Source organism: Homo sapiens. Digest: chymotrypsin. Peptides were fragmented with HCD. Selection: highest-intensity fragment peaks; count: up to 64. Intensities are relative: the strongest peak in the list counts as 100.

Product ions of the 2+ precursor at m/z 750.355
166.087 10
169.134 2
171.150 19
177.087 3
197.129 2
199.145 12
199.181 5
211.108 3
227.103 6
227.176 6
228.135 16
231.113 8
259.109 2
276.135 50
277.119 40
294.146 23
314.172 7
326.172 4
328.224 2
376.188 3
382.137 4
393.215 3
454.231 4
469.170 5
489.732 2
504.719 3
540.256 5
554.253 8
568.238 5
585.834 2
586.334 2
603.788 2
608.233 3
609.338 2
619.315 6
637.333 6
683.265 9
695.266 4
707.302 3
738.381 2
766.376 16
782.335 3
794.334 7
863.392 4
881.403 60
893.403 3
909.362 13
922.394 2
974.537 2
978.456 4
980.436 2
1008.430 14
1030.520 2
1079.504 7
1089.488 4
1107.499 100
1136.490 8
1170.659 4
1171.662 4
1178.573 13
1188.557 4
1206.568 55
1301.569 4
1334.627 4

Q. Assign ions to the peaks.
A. y1 +F at 166.09; y2 +Q at 294.15; y3 +V at 393.22; y5 +PE at 619.32; y11 at 1301.57; b2 +VV at 199.15; b3 +D at 314.17; b6 +VSH at 637.33; b7 +E at 766.38; b8 +D at 881.40; b9 +P at 978.46; b9++ at 489.73; b10 +E at 1107.50; b10++ at 554.25; b11 +V at 1206.57; b11++ at 603.79; b12 +Q at 1334.63; y2-H2O at 276.14; y2-NH3 at 277.12; y3-NH3 at 376.19; b10-H2O at 1089.49; b11-H2O at 1188.56; a2 at 171.15; a6 at 609.34; a7 at 738.38; a10 at 1079.50; a11 at 1178.57; int. PE at 227.10; int. VQ at 228.14; int. PEV at 326.17; int. HED at 382.14; int. PEVQ at 454.23; int. SHED at 469.17

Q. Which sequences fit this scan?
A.
#1 VVDVSHEDPEVQF, 99%